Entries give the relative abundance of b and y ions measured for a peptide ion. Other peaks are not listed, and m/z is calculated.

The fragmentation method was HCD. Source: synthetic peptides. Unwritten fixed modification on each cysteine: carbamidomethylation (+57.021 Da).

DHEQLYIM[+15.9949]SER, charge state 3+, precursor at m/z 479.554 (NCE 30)
[175.119 14] (y1)
[253.093 17] (b2)
[269.618 3] (y4^2)
[304.162 4] (y2)
[326.160 9] (y5^2)
[382.136 17] (b3)
[391.194 37] (y3)
[510.194 69] (b4)
[538.229 83] (y4)
[623.278 100] (b5)
[651.313 49] (y5)
[786.342 40] (b6)
[814.376 11] (y6)
[899.426 5] (b7)

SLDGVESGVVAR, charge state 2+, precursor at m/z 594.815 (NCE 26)
[175.119 3] (y1)
[201.123 31] (b2)
[246.156 6] (y2)
[316.150 15] (b3)
[345.224 9] (y3)
[373.172 13] (b4)
[444.293 3] (y4)
[472.240 10] (b5)
[494.757 5] (y10^2)
[501.314 19] (y5)
[551.299 2] (y11^2)
[588.346 40] (y6)
[601.283 3] (b6)
[688.315 1] (b7)
[717.389 100] (y7)
[816.457 10] (y8)
[873.479 30] (y9)
[988.506 63] (y10)

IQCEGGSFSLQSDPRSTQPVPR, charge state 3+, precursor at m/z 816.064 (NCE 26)
[242.150 33] (b2)
[402.181 9] (b3)
[519.296 49] (y9^2)
[531.223 2] (b4)
[620.326 3] (y11^2)
[684.355 5] (y12^2)
[740.897 4] (y13^2)
[784.413 11] (y14^2)
[857.947 10] (y15^2)
[879.367 2] (b8)
[901.463 8] (y16^2)
[929.974 11] (y17^2)
[958.485 46] (y18^2)
[1023.006 31] (y19^2)
[1037.585 17] (y9)
[1103.021 100] (y20^2)
[1167.051 2] (y21^2)
[1409.600 2] (b13)

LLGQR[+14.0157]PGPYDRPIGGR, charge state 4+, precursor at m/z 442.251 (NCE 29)
[227.175 2] (b2)
[328.204 5] (y6^2)
[452.249 1] (y12^3)
[494.936 2] (y13^3)
[499.299 4] (y5)
[513.943 100] (y14^3)
[551.638 49] (y15^3)
[592.812 8] (y11^2)

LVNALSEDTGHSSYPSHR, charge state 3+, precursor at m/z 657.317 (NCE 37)
[175.119 54] (y1)
[213.160 51] (b2)
[312.178 4] (y2)
[327.203 32] (b3)
[398.240 12] (b4)
[399.210 11] (y3)
[485.728 16] (y8^2)
[496.263 100] (y4)
[514.239 13] (y9^2)
[564.763 25] (y10^2)
[622.276 12] (y11^2)
[659.326 29] (y5)
[686.797 11] (y12^2)
[730.313 56] (y13^2)
[746.358 44] (y6)
[786.856 32] (y14^2)
[822.374 18] (y15^2)
[833.390 93] (y7)
[879.396 24] (y16^2)
[928.930 4] (y17^2)
[970.449 25] (y8)
[1027.470 33] (y9)
[1128.518 28] (y10)
[1243.545 23] (y11)
[1372.588 5] (y12)
[1459.620 28] (y13)

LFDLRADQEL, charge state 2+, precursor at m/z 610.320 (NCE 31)
[132.102 17] (y1)
[261.160 12] (b2)
[376.187 9] (b3)
[480.251 4] (b8^2)
[645.372 8] (b5)
[716.409 6] (b6)
[731.368 13] (y6)
[831.436 26] (b7)
[844.452 22] (y7)
[959.495 100] (b8)
[1088.537 24] (b9)
[1106.548 21] (y9)

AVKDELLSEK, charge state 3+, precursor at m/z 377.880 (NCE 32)
[147.113 79] (y1)
[171.113 12] (b2)
[238.639 3] (y4^2)
[276.155 22] (y2)
[299.208 3] (b3)
[363.187 100] (y3)
[414.235 16] (b4)
[476.271 51] (y4)
[481.264 8] (y8^2)
[543.277 35] (b5)
[589.356 4] (y5)
[656.361 11] (b6)
[718.398 4] (y6)
[833.425 15] (y7)

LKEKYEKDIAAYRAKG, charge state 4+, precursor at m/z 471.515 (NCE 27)
[204.134 2] (y2)
[242.186 10] (b2)
[275.171 1] (y3)
[297.672 2] (y5^2)
[331.697 2] (b5^2)
[333.190 4] (y6^2)
[364.877 4] (y10^3)
[368.709 11] (y7^2)
[371.229 3] (b3)
[396.219 4] (b6^2)
[406.896 3] (b10^3)
[425.251 14] (y8^2)
[431.272 2] (y4)
[460.266 12] (b7^2)
[462.245 12] (y12^3)
[482.764 22] (y9^2)
[504.944 16] (y13^3)
[517.779 13] (b8^2)
[536.963 3] (b13^3)
[546.812 14] (y10^2)
[547.958 97] (y14^3)
[560.642 4] (b14^3)
[574.322 4] (b9^2)
[590.656 100] (y15^3)
[594.336 16] (y5)
[603.340 3] (b15^3)
[609.840 3] (b10^2)
[611.333 7] (y11^2)
[645.359 3] (b11^2)
[662.387 3] (b5)
[665.373 24] (y6)
[692.865 21] (y12^2)
[736.410 20] (y7)
[756.912 3] (y13^2)
[791.430 3] (b6)
[821.433 5] (y14^2)
[849.494 3] (y8)
[964.521 3] (y9)

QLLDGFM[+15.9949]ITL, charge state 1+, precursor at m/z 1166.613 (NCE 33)
[242.150 100] (b2)
[355.234 84] (b3)
[470.261 48] (b4)
[493.269 32] (y4)
[527.282 36] (b5)
[674.351 64] (b6)
[821.386 88] (b7)